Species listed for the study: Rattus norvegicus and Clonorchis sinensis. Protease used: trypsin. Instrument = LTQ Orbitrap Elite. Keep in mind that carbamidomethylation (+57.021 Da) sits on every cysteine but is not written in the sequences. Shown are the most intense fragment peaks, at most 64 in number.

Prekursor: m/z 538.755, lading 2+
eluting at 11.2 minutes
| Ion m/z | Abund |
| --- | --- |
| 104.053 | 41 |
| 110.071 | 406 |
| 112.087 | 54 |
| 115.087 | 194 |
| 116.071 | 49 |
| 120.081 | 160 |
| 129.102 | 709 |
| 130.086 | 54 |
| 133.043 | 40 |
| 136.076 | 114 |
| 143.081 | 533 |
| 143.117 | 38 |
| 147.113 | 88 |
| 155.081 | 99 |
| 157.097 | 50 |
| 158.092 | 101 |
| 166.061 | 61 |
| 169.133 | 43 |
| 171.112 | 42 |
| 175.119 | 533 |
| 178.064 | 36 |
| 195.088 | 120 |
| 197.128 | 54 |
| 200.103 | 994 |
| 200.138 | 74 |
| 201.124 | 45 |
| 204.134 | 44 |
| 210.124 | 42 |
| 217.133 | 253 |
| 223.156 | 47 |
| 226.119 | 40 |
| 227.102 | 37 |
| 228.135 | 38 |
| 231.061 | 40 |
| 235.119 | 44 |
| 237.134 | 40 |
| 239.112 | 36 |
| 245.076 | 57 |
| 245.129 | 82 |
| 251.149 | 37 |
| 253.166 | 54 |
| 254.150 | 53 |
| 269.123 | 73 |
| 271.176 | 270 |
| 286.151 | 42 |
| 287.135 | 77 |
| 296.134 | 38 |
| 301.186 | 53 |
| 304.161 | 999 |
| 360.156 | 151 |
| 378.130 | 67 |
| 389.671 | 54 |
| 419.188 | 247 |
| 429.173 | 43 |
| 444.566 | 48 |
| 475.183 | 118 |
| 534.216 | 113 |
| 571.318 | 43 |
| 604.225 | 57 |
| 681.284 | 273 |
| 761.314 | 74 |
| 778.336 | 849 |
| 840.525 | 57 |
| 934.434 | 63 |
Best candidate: AAGVPFDDER
Probability correct: 99%
Not ruled out: none
Mods: none
Calculated monoisotopic mass: 1075.4934 Da
Precursor neutral mass: 1075.495 Da
Peptide ends: one end was not made by the enzyme
Order not fixed by the main ion series: none
Fragment assignments: 112.087 R-NH3 immonium, 115.087 a2, 120.081 F immonium, 129.102 internal-GV-CO, 143.081 b2, 157.097 internal-GV, 158.092 y1-NH3, 169.133 internal-VP-CO, 175.119 y1, 197.128 internal-VP, 200.103 b3, 217.133 internal-PF-CO, 228.135 internal-AGV, 231.061 internal-DD, 245.076 internal-DE, 245.129 internal-PF, 254.150 internal-GVP, 286.151 y2-H2O, 287.135 y2-NH3, 304.161 y2, 360.156 internal-PFD, 378.130 internal-FDD, 389.671 y6(2+), 419.188 y3, 475.183 internal-PFDD, 534.216 y4, 604.225 internal-PFDDE, 681.284 y5, 761.314 y6-NH3, 778.336 y6, 934.434 y8